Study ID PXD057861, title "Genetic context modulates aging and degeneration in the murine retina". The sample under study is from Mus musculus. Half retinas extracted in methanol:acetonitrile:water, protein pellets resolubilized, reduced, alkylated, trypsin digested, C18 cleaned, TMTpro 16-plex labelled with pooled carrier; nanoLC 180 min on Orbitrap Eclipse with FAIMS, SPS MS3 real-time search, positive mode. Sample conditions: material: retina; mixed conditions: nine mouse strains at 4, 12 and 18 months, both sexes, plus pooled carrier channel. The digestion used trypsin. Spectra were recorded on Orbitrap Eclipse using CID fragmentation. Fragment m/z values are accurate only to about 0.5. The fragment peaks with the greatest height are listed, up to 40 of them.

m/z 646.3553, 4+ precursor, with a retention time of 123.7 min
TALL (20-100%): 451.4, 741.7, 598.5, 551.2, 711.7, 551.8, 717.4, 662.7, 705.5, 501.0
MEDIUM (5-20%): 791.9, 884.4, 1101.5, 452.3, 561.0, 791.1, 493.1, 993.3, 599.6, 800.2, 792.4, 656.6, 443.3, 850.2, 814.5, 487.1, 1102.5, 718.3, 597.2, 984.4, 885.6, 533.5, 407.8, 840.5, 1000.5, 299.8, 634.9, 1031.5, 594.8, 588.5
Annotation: 451.4 (y1), 741.7 (y11++), 598.5 (y2), 717.4 (b4), 791.9 (y12++), 452.3 (y1 isotope), 791.1 (b12-H2O++), 493.1 (y6++), 993.3 (b16++), 599.6 (y2 isotope), 800.2 (b12++), 443.3 (y5++), 814.5 (b5), 718.3 (b4 isotope), 885.6 (y5), 840.5 (b13-H2O++), 1000.5 (b6), 299.8 (y2++)
Best hit: [TMTpro]-LSPDPWTPETGLVTDAFK[TMTpro] [90%]
Modified residues: a TMTpro tag on the N-terminus and a TMTpro tag on K18 | Molecular formula: C107[13C]14H186N22[15N]4O35 | Calculated mass: 2581.3925 Da | Bond coverage: 8 of 17 | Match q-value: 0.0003 | Source protein: Fatty acid CoA ligase Acsl3 (Acsl3, Q9CZW4) | Protein's organism: Mus musculus | Precursor neutral mass: 2581.392 Da | Residues the ladder does not order: L1-D4, P8-L12, T14-A16